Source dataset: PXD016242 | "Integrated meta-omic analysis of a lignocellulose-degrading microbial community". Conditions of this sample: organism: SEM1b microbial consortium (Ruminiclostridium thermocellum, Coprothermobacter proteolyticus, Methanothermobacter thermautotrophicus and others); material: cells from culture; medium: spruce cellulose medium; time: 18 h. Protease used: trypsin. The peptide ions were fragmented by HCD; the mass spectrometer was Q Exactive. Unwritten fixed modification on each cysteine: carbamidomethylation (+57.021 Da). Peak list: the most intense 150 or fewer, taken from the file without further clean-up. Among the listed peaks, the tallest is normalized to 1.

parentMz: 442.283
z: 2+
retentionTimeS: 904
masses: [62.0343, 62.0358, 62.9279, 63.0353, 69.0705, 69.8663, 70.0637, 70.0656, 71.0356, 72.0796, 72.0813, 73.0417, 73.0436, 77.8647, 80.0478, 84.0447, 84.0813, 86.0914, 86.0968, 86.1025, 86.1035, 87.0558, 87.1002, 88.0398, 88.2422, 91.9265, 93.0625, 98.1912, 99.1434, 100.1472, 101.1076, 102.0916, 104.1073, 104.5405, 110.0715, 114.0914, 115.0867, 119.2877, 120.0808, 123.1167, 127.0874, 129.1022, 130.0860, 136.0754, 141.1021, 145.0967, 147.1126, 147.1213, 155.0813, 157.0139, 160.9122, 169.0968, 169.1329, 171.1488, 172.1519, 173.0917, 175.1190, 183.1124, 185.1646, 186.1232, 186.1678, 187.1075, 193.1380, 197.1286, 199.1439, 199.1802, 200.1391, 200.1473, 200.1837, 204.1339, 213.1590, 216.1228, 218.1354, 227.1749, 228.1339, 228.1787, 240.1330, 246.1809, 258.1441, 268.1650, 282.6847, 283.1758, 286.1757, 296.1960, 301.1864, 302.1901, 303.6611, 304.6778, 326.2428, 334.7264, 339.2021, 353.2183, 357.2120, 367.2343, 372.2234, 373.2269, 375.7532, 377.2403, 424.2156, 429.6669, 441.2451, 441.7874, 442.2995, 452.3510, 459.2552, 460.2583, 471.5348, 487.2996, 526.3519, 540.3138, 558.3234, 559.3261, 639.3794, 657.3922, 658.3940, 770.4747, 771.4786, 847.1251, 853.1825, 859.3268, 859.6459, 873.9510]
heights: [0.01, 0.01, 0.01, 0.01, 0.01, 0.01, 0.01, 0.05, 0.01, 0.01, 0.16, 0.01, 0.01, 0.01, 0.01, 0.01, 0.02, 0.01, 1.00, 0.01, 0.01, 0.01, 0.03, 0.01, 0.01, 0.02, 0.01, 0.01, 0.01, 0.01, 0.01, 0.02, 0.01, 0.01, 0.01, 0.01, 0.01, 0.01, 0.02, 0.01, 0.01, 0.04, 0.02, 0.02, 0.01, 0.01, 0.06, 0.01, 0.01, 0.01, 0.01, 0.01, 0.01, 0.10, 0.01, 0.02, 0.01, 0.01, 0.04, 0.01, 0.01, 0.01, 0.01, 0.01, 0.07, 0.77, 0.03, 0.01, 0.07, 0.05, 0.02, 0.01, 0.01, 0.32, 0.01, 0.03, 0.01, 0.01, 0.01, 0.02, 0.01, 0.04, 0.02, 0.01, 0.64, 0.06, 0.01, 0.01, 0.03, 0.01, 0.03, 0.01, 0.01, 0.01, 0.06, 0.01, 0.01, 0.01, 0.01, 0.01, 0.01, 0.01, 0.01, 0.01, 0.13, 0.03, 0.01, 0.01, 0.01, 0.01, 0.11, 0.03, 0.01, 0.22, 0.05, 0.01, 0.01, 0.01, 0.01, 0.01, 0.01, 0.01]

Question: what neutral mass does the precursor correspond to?
It comes to 882.551 Da, via (m/z − 1.00728) × 2.

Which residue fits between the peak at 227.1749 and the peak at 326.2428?
The gap comes to 99.0679. The residue that fits is valine (V), residue mass 99.0684.

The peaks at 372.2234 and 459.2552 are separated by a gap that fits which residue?
Here the gap is 87.0318, a match for serine (S) with its residue mass of 87.0320.

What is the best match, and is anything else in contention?
LIVVSAPGK (99%)

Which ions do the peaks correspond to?
70.0656	immonium P
72.0813	immonium V
84.0813	immonium K-NH3
86.0968	immonium L/I
101.1076	immonium K
127.0874	int PG-CO
129.1022	y1-H2O
130.0860	y1-NH3
141.1021	int AP-CO
147.1126	y1
155.0813	int PG
169.0968	int AP
171.1488	int VV-CO
172.1519	int VV-CO+i
185.1646	int IV-CO
186.1232	y2-H2O
186.1678	int IV-CO+i
187.1075	y2-NH3
199.1439	int VV
199.1802	a2
200.1473	int VV+i
200.1837	a2+i
204.1339	y2
213.1590	int IV
227.1749	b2
228.1787	b2+i
240.1330	int VSA-H2O
258.1441	int VSA
268.1650	int VVS-H2O
283.1758	y3-H2O
286.1757	int VVS
301.1864	y3
302.1901	y3+i
326.2428	b3
357.2120	int VVSA
372.2234	y4
373.2269	y4+i
459.2552	y5
460.2583	y5+i
540.3138	y6-H2O
558.3234	y6
559.3261	y6+i
639.3794	y7-H2O
657.3922	y7
658.3940	y7+i
770.4747	y8
771.4786	y8+i

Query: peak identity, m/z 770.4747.
That's y8 at m/z 770.4747, in other words the last 8 residues (IVVSAPGK), charge 1+.